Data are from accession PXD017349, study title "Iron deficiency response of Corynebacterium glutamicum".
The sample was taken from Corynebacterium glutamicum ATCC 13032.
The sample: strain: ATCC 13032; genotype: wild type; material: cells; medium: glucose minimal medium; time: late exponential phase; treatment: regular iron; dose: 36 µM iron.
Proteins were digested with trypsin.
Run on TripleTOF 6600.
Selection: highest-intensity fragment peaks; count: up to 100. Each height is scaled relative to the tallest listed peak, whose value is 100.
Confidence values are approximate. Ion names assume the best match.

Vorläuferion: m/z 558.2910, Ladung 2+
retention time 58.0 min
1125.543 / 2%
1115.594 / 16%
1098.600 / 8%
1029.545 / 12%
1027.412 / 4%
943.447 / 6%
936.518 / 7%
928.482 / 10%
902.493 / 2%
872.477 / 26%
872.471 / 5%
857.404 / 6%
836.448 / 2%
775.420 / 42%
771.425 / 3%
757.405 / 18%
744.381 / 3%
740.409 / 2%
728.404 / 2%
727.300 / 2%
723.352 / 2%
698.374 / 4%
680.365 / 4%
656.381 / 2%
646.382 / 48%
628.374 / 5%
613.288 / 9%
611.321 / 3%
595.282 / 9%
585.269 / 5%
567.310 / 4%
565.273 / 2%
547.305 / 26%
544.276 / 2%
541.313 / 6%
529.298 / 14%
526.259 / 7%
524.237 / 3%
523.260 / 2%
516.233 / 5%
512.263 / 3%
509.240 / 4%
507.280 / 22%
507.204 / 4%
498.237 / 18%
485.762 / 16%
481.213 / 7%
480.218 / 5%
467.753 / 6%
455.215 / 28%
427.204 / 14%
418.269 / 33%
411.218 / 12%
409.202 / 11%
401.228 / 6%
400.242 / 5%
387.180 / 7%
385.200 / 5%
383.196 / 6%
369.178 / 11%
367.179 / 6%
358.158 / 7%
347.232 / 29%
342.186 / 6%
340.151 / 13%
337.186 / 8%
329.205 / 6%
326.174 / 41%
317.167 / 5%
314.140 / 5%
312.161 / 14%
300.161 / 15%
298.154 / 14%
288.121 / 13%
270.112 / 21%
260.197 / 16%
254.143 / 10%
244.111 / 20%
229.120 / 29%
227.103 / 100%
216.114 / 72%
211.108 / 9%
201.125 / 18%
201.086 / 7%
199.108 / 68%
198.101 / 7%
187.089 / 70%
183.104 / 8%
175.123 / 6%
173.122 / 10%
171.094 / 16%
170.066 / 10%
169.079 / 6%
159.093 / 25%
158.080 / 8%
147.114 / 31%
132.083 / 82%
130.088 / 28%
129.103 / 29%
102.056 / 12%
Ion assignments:
147.114 → y1 +K
260.197 → y2 +L
347.232 → y3 +S
418.269 → y4 +A
547.305 → y5 +E
646.382 → y6 +V
775.420 → y7 +E
872.471 → y8 +P
244.111 → b2 +GW
129.103 → y1-H2O
130.088 → y1-NH3
529.298 → y5-H2O
628.374 → y6-H2O
757.405 → y7-H2O
216.114 → a2
270.112 → EAS-H2O internal
288.121 → EAS internal
326.174 → PEV internal
455.215 → PEVE internal
613.288 → PEVEAS internal
102.056 → E immonium
159.093 → W immonium
Peptide candidates:
  GWPEVEASLK (very strong)
Molecular formula: C51H78N12O16
Precursor error: +1.4 ppm
Explained intensity: 38%
Bonds covered: 8 of 9
Protein match: 5-methyltetrahydropteroyltriglutamate--homocysteine methyltransferase (metE, Q8NRB3)
Residues: 719-728
Taxon: Corynebacterium glutamicum
Order taken from the database: G1-W2